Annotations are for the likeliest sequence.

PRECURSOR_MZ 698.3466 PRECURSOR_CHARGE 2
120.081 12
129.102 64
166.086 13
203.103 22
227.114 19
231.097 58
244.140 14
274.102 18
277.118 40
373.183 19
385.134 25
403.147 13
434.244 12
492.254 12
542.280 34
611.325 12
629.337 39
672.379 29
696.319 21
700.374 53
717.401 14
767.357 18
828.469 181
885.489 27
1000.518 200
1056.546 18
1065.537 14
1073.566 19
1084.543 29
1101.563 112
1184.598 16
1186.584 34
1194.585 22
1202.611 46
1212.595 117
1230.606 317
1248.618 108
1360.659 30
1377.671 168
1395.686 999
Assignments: 166.086 y1, 696.319 y6, 767.357 y7, 244.140 b2, 373.183 b3, 629.337 b5, 700.374 b6, 828.469 b7, 885.489 b8, 1000.518 b9, 1101.563 b10, 1230.606 b11, 277.118 y2-H2O, 227.114 b2-NH3, 611.325 b5-H2O, 434.244 b8-H2O(2+), 492.254 b9-NH3(2+), 1084.543 b10-NH3, 542.280 b10-H2O(2+), 1212.595 b11-H2O, 672.379 a6, 1073.566 a10, 1202.611 a11, 1395.686 p, 203.103 int. TE-CO, 231.097 int. TE, 274.102 int. GDT, 403.147 int. GDTE, 120.081 imm F
Peptide: SREKQAKGDTEF [0.99]
Modified residues: none | Elemental formula: C58H94N18O22 | Taxon: Homo sapiens | Neutral mass: 1394.679 Da

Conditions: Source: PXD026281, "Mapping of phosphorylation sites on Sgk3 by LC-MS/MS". This one is from Homo sapiens. The sample: strain: HEK 293T cells (expression host); material: purified recombinant Sgk3 protein; extract: GluC digest. The digest was prepared with Glu-C. Recorded on Q Exactive. Charge deconvolution was applied to those fragments whose charge was readable.